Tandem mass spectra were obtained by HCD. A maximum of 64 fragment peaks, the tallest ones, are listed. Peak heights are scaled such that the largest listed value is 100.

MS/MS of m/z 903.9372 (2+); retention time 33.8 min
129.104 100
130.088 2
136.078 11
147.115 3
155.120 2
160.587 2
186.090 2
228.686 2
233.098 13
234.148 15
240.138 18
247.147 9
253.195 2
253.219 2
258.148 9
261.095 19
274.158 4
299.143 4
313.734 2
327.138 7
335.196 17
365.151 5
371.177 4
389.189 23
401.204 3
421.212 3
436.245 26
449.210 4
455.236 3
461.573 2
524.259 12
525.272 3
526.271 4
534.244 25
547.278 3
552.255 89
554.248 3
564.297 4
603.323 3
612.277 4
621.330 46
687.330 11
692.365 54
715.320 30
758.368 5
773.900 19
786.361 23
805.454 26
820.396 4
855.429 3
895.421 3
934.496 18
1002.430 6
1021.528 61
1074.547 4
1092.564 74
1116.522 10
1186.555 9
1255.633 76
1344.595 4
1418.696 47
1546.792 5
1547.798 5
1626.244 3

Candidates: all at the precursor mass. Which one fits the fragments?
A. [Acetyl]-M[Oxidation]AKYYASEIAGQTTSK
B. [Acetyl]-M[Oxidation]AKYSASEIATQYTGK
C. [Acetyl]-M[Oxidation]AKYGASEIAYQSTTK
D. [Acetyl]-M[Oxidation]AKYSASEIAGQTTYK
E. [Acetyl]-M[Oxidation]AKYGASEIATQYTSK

Choose A, [Acetyl]-M[Oxidation]AKYYASEIAGQTTSK. b and y ion matches: 21 for A, 8 for B, 10 for C, 8 for D and 10 for E.

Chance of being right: 99%
Fragment ions: 129.104 [y1-H2O], 130.088 [y1-NH3], 136.078 [Y immonium], 147.115 [y1], 186.090 [GQ internal], 233.098 [a2], 234.148 [y2], 261.095 [b2], 299.143 [YY-CO internal], 327.138 [YY internal], 335.196 [y3], 371.177 [b3-H2O], 389.189 [b3], 401.204 [ASEI internal], 436.245 [y4], 455.236 [KYY internal], 524.259 [a4], 526.271 [AKYY internal], 534.244 [b4-H2O], 547.278 [y5-NH3], 552.255 [b4], 603.323 [y6-H2O], 621.330 [y6], 687.330 [a5], 692.365 [y7], 715.320 [b5], 758.368 [a6], 773.900 [y14++], 786.361 [b6], 805.454 [y8], 895.421 [p-NH3++], 934.496 [y9], 1002.430 [b8], 1021.528 [y10], 1074.547 [y11-H2O], 1092.564 [y11], 1186.555 [b10], 1255.633 [y12], 1418.696 [y13], 1546.792 [y14], 1547.798 [y14 iso1]